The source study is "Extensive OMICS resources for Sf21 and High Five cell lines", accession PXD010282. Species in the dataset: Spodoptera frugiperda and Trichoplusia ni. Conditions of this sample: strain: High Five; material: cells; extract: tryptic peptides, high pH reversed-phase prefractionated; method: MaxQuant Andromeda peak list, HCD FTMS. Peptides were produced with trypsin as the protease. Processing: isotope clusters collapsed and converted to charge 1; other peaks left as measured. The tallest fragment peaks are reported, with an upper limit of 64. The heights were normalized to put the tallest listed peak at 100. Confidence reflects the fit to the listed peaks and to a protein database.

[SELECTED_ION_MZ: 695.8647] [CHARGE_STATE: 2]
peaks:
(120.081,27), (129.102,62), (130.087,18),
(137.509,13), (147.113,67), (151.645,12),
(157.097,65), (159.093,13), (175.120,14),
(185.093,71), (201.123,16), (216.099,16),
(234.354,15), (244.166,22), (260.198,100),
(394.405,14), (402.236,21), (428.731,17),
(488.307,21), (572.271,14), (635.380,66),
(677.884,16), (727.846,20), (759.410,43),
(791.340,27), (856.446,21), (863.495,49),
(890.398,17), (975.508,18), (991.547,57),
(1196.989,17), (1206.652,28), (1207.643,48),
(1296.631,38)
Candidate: SPSQQEVFIDLK
Match probability: 0.99
Also possible: none
Molecular formula: C62H99N15O21
Intensity explained: 60%
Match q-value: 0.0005
Precursor neutral mass: 1389.715 Da
Stretches of unproven order: S1-P2, S3-Q4, E6-V7, I9-D10
What each peak is: 147.113 y1, 260.198 y2, 488.307 y4, 635.380 y5, 863.495 y7, 991.547 y8, 1206.652 y10, 185.093 b2, 129.102 y1-H2O, 130.087 y1-NH3, 157.097 a2, 216.099 int. SQ, 120.081 F immonium